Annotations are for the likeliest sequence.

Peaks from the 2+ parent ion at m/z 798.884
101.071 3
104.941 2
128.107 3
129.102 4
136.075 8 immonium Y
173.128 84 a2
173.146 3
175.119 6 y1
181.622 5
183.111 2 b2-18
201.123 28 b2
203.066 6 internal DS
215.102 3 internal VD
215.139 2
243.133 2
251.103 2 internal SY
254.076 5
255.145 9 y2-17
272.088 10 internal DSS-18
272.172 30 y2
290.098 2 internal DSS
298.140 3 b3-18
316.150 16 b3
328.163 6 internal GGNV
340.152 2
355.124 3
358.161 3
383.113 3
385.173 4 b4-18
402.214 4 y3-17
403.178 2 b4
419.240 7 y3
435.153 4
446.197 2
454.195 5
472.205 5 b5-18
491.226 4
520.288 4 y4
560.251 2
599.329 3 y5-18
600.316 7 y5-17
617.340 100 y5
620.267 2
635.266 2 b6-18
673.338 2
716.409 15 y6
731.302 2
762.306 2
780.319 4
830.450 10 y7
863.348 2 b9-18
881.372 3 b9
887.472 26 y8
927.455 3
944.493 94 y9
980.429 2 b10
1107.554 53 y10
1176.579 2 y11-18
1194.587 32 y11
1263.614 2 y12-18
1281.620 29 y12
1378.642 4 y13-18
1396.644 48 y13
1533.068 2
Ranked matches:
* TVDSSYGGNVPTFPR, 0.99
PTMs: none | Chemical formula: C70H105N19O24 | Protein match: Protein CHAPERONE-LIKE PROTEIN OF POR1, chloroplastic (CPP1, Q9FN50) | Protein's organism: Arabidopsis thaliana | Residues the ladder does not order: T1-V2

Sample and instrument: Taxonomy: Arabidopsis thaliana. Experimental condition: genotype: DCS2 overexpression (YFP tag); treatment: immunoprecipitation bait DCS2 (YFP tag). The peptides come from proteins digested with trypsin. The fragmentation method was HCD, and the measurements were made on Orbitrap Fusion.